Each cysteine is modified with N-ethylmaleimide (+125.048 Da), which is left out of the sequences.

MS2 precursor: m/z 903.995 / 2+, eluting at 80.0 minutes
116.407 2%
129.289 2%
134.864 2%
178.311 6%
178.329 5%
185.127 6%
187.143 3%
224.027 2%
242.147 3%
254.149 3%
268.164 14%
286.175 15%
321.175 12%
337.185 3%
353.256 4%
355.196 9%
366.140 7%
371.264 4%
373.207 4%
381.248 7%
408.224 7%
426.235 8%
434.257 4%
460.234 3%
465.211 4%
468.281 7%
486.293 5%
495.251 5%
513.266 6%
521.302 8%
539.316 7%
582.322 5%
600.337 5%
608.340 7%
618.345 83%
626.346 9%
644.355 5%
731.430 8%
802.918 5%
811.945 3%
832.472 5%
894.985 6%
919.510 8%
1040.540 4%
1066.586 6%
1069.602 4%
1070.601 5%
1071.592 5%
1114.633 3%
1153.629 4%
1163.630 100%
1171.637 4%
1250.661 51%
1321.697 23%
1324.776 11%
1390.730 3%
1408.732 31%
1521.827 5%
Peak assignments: 1163.630 is y11 | 618.345 is y6 | 1250.661 is y12 | 1408.732 is y14 | 1321.697 is y13 | 286.175 is b3 | 268.164 is b3-18 | 321.175 is y3 | 626.346 is b7-18 | 731.430 is y7 | 919.510 is y9 | 521.302 is y5 | 539.316 is b6-18 | 468.281 is b5-18 | 381.248 is b4-18 | 185.127 is b2 | 894.985 is parent-18^2 | 1066.586 is y10 | 600.337 is y6-18 | 1521.827 is y15 | 644.355 is b7 | 582.322 is y11^2 | 486.293 is b5 | 802.918 is y16-18^2 | 832.472 is y8 | 1171.637 is b12-18 | 373.207 is int ATLS | 434.257 is y4 | 1390.730 is y14-18 | 811.945 is y16^2
Possible peptides:
1) LATLSASPFSTIPSLSSK	99%
Mods: none
Share of listed intensity explained: 77%
Cleavages seen: 14 of 17
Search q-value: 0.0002
Neutral mass: 1805.975 Da

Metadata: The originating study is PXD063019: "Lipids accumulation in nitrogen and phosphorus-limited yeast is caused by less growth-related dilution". The study's record names Yarrowia lipolytica and Rhodotorula toruloides. Sample conditions: strain: IFO0880; material: cells; method: label-free data-dependent acquisition, Orbitrap Fusion Lumos. Proteins were subjected to digestion with trypsin. Peptide fragmentation: HCD.